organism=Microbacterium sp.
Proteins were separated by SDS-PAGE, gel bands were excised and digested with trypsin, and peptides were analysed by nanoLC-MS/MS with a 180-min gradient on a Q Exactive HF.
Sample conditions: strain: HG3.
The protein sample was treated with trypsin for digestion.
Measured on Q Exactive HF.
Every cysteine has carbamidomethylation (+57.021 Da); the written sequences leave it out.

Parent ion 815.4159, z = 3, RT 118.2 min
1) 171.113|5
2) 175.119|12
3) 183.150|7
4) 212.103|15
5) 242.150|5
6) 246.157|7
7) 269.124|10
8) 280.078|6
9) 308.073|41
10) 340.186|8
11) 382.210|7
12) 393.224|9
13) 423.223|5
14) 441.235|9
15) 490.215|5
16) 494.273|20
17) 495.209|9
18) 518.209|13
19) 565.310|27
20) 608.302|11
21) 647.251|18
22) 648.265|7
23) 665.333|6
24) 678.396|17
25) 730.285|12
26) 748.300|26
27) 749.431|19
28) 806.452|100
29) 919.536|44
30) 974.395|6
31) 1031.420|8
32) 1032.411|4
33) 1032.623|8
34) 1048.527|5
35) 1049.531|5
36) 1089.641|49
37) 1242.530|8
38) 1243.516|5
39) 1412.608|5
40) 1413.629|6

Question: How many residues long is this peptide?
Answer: 23 residues.

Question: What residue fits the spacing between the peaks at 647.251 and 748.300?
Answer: Gap: 101.049 | Match: threonine (T) | Residue mass: 101.048

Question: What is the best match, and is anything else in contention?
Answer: M[Oxidation]CPIETPEGPNIGLIGALATFAR (99%)

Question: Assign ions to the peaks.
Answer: {"y1": 175.12, "y2": 246.16, "y3": 393.22, "y4": 494.27, "y5": 565.31, "y6": 678.40, "y7": 749.43, "y8": 806.45, "y9": 919.54, "y10": 1032.62, "y11": 1089.64, "b2": 308.07, "b4": 518.21, "b5": 647.25, "b6": 748.30, "b8": 974.40, "b9": 1031.42, "b13": 1412.61, "b6-H2O": 730.29, "a2": 280.08, "a4": 490.22, "internal-IG": 171.11, "internal-PN": 212.10, "internal-IGA": 242.15, "internal-GPN": 269.12, "internal-PIE": 340.19, "internal-GPNI": 382.21, "internal-PIET": 441.24, "internal-PEGPNI": 608.30}

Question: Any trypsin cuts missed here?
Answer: The peptide contains none.

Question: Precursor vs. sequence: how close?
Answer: theoretical_mz=815.4153; error=+0.8 ppm.

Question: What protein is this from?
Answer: DNA-directed RNA polymerase subunit beta (NMQ05_03935, A0ACD4B8C8, Microbacterium maritypicum), residues 473 to 495; it is shared, with other genes numbering 1.

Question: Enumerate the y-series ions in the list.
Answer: y1, y2, y3, y4, y5, y6, y7, y8, y9, y10 and y11.